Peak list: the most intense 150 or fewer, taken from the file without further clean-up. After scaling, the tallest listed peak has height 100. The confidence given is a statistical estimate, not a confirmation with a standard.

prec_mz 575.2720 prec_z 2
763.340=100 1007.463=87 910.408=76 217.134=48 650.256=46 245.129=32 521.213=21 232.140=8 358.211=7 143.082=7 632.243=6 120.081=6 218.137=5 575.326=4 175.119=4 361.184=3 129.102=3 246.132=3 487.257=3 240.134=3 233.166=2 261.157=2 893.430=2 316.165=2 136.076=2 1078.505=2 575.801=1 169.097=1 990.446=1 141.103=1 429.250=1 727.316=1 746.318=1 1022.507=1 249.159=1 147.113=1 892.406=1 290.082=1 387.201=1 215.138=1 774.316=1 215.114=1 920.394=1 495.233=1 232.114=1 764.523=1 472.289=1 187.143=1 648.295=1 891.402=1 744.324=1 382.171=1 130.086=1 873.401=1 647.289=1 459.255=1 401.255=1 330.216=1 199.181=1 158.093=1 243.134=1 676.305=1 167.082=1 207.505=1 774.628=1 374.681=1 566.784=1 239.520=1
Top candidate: AAPFLEC(cam)Q(deam)GR - 99%
Mods: carbamidomethylation on C7 and deamidation on Q8
Chemical formula: C49H76N14O16S
Mass error: +0.9 ppm
Explained intensity: 93%
Source protein: Collagen alpha-4(IV) chain (COL4A4, P53420)
Organism: Homo sapiens
Observed mass: 1148.529 Da
Peaks accounted for: 120.081: imm(F); 141.103: internal-AP-CO; 143.082: b2; 158.093: y1-NH3; 169.097: internal-AP; 175.119: y1; 215.114: y2-NH3; 215.138: internal-LE-CO; 217.134: internal-PF-CO; 218.137: internal-PF-CO isotope; 232.140: y2; 240.134: b3; 243.134: internal-LE; 245.129: internal-PF; 246.132: internal-PF isotope; 290.082: internal-EC(cam); 316.165: internal-APF; 358.211: internal-PFL; 361.184: y3; 382.171: y6 2+; 387.201: b4; 429.250: internal-APFL; 487.257: internal-PFLE; 495.233: y8-H2O 2+; 521.213: y4; 632.243: y5-H2O; 647.289: internal-PFLEC(cam); 650.256: y5; 746.318: y6-NH3; 763.340: y6; 892.406: y7-H2O; 910.408: y7; 1007.463: y8; 1078.505: y9

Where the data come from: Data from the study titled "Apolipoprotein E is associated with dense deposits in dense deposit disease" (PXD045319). Origin (species): Homo sapiens. Digestion: trypsin.